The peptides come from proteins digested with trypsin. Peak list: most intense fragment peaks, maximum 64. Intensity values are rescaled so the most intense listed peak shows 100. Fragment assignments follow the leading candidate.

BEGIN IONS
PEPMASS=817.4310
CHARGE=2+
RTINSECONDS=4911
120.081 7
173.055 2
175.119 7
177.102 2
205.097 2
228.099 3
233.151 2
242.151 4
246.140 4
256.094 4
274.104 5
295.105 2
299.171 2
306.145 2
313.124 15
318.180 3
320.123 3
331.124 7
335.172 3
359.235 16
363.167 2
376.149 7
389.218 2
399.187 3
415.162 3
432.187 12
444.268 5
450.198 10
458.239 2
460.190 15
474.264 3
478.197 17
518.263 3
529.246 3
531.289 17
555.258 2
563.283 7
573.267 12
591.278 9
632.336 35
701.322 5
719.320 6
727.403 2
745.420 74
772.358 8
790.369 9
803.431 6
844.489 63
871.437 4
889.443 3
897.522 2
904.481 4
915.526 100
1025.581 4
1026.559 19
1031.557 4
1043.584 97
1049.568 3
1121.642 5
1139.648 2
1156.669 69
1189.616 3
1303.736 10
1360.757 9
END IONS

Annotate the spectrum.
120.08: imm. F
173.06: b2
175.12: y1
177.10: int(GF-CO)
205.10: int(GF)
242.15: int(LQ)
256.09: b3-H2O
274.10: b3
299.17: int(QAV)
306.15: int(TGF)
318.18: int(GFL)
331.12: b4
363.17: int(GTGF)
389.22: int(FLQ)
450.20: a5
474.26: y4
478.20: b5
531.29: y5
563.28: a6
573.27: b6-H2O
591.28: b6
632.34: y6
701.32: b7-H2O
727.40: y7-H2O
745.42: y7
772.36: b8-H2O
790.37: b8
844.49: y8
871.44: b9-H2O
889.44: b9
897.52: y9-H2O
915.53: y9
1025.58: y10-H2O
1026.56: y10-NH3
1043.58: y10
1139.65: y11-NH3
1156.67: y11
1303.74: y12
1360.76: y13

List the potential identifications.
DGTGFLQAVLTGDLAR
Probability correct: 99%
Another precursor seems to contribute: IALVHDIAESLVGDITPFDPVTK, 3+, precursor 817.44. Ions: y7 803.43, y8 904.48, b10 1049.57, y11 1189.62